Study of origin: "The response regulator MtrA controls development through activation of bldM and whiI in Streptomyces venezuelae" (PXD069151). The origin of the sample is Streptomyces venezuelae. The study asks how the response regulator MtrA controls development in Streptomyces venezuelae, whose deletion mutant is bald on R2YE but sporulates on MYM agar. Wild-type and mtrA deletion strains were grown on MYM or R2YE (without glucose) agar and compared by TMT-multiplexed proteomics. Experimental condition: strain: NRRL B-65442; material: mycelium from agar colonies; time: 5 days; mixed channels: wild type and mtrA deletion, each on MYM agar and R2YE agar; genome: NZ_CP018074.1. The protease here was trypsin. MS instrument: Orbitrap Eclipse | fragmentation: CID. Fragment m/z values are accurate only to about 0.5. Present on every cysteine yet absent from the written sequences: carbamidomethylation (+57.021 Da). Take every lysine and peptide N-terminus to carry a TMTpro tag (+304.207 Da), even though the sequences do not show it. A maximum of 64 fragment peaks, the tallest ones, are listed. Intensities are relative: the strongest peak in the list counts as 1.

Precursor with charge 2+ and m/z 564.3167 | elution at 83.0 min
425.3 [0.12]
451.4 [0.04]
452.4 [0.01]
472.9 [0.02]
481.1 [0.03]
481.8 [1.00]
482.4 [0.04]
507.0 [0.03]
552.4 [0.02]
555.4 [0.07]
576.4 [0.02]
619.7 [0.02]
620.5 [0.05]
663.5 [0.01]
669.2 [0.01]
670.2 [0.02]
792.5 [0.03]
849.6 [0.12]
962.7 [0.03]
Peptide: SLASEGLF
Confidence in the match: very likely
Modifications: only the fixed ones
Bonds covered: 5 of 7
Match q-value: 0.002
Taxon: Streptomyces venezuelae
Observed mass: 1126.619 Da
Specificity: one end was not made by the enzyme
Residues whose order the peaks leave open: S1-A3
Labelled peaks:
425.3 [0.12] <unassigned>
451.4 [0.04] <unassigned>
452.4 [0.01] <unassigned>
472.9 [0.02] <unassigned>
481.1 [0.03] <unassigned>
481.8 [1.00] <unassigned>
482.4 [0.04] <unassigned>
507.0 [0.03] <unassigned>
552.4 [0.02] <y5>
555.4 [0.07] <precursor-H2O 2+>
576.4 [0.02] <b3>
619.7 [0.02] <unassigned>
620.5 [0.05] <unassigned>
663.5 [0.01] <b4>
669.2 [0.01] <unassigned>
670.2 [0.02] <unassigned>
792.5 [0.03] <b5>
849.6 [0.12] <b6>
962.7 [0.03] <b7>